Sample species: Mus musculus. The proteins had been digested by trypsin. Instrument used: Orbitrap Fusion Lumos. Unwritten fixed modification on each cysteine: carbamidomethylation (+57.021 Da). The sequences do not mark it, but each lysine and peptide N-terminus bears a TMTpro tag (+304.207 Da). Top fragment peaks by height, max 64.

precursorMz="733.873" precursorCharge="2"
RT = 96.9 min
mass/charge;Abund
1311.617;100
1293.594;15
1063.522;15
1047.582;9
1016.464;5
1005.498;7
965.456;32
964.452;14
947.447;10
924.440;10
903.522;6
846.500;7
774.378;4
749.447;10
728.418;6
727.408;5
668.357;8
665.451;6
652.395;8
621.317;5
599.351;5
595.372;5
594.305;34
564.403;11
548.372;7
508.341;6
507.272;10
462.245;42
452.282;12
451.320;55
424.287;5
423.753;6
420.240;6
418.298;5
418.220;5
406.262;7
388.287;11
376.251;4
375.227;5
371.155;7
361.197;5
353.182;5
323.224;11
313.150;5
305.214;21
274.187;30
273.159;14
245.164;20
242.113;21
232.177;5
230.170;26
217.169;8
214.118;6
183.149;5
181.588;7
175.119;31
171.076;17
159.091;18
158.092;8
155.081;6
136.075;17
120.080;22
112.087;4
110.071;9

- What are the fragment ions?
    112.087 imm. R-NH3
  120.080 imm. F
  136.075 imm. Y
  158.092 y1-NH3+
  159.091 imm. W
  175.119 y1+
  305.214 intact tag
  361.197 y2+
  424.287 a1+
  452.282 b1+
  462.245 y3+
  599.351 b2+
  727.408 b3+
  1005.498 b5+

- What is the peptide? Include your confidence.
  FFQYDTWR
Estimated confidence: secure
Alternative assignments: none found
Likely also present: SDSPTGDVLLDETLK, 3+, precursor 733.41. Ions: y1+ 451.320, b2+ 507.272, y2+ 564.403, b3+ 594.305, y3+ 665.451, b7+ 964.452, b8+ 1063.522